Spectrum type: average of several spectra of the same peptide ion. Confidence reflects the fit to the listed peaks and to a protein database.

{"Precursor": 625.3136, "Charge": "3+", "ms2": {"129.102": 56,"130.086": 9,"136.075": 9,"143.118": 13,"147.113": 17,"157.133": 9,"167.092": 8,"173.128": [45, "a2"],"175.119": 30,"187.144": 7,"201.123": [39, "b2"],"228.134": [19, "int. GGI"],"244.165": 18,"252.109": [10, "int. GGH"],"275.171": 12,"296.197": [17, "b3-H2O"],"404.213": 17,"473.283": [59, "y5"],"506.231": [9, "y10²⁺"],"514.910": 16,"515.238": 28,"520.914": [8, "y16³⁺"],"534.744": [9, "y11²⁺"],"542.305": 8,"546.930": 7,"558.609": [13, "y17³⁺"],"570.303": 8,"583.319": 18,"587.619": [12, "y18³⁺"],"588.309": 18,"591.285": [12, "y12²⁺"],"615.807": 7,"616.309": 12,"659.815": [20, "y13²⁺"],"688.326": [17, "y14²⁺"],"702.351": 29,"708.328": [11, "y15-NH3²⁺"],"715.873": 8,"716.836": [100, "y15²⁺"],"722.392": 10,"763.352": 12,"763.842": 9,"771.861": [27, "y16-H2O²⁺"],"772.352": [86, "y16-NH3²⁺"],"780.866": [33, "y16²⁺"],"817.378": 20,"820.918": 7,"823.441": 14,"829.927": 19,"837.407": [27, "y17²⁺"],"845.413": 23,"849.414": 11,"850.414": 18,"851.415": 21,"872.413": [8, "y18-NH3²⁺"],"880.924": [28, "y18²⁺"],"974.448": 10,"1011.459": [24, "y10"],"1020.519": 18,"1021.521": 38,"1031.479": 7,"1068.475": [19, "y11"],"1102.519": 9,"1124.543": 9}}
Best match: LSIQGGHLGHDNN(+0.98)GGIARG, 0.55 / LSIQGGHLGHDN(+0.98)NGGIARG, 0.40
The site of the modification is ambiguous.

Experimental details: In terms of species, the sample is from Escherichia coli. Fragmentation was carried out by HCD.